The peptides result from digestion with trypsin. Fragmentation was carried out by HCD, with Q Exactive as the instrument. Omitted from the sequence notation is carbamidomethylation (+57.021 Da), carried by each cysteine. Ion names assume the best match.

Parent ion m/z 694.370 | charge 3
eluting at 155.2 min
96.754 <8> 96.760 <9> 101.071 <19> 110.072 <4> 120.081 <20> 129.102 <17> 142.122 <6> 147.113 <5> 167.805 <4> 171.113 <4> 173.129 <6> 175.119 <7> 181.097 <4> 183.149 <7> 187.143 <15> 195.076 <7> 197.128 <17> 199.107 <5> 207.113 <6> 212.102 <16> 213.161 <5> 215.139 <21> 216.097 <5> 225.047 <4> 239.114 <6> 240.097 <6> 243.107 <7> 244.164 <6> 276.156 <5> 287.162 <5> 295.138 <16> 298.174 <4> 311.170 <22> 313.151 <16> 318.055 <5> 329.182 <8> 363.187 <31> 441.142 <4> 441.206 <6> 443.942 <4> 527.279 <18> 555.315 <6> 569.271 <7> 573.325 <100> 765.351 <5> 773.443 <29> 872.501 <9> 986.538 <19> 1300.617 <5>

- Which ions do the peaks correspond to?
  147.113 (y1), 276.156 (y2), 363.187 (y3), 573.325 (y5), 287.162 (y5(2+)), 773.443 (y7), 872.501 (y8), 986.538 (y9), 215.139 (b2), 329.182 (b3), 527.279 (b5), 129.102 (y1-H2O), 555.315 (y5-H2O), 197.128 (b2-H2O), 311.170 (b3-H2O), 187.143 (a2), 171.113 (internal-PT-CO), 181.097 (internal-PT-H2O), 199.107 (internal-PT), 212.102 (internal-NP), 216.097 (internal-TN), 243.107 (internal-QN), 295.138 (internal-TNP-H2O), 298.174 (internal-TVP), 313.151 (internal-TNP), 441.206 (internal-PSQQ), 569.271 (internal-PSQQQ), 101.071 (imm Q)

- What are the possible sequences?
  1) ITNPTPSQQQNVTVPISEK	very high, 99%

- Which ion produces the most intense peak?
  The identity of the m/z 573.325 peak is y5: the last 5 residues (PISEK), charge 1+.

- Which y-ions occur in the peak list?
  y1, y2, y3, y5, y7, y8 and y9.

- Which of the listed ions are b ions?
  b2, b3 and b5.